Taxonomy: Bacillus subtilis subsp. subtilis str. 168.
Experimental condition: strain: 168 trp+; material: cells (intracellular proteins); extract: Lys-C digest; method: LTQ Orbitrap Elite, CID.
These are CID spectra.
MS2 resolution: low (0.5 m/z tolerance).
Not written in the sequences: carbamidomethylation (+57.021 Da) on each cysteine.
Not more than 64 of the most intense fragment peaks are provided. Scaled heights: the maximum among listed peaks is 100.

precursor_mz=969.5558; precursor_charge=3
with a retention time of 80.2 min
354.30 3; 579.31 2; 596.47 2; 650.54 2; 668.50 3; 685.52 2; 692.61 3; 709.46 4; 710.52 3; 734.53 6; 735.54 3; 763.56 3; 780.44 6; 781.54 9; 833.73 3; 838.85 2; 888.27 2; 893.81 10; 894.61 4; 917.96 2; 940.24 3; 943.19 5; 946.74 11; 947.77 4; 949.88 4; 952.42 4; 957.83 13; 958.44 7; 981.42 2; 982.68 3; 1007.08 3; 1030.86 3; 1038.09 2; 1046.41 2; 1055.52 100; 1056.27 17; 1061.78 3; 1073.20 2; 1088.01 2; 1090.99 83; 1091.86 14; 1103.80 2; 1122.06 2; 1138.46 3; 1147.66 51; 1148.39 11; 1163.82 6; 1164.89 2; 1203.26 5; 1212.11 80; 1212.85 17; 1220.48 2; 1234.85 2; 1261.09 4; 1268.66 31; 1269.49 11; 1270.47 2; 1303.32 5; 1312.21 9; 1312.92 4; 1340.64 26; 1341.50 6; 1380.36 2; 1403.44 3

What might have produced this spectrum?
LNGSIELAPLIGLADRIVDIVSTGQTLK [0.99]

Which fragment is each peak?
mz,ion
734.53,y(7)+
946.74,y(9)+
1061.78,y(10)+
893.81,y(17)++
1055.52,y(20)++
1090.99,y(21)++
1147.66,y(22)++
1212.11,y(23)++
1268.66,y(24)++
1312.21,y(25)++
1340.64,y(26)++
709.46,b(7)-H2O+
780.44,b(8)-H2O+
781.54,b(8)-NH3+
735.54,y(7)+ iso1
947.77,y(9)+ iso1

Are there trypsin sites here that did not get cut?
After R16; 1 in total.

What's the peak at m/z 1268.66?
At m/z 1268.66: y(24)++, corresponding to the last 24 residues (IELAPLIGLADRIVDIVSTGQTLK), charge 2+.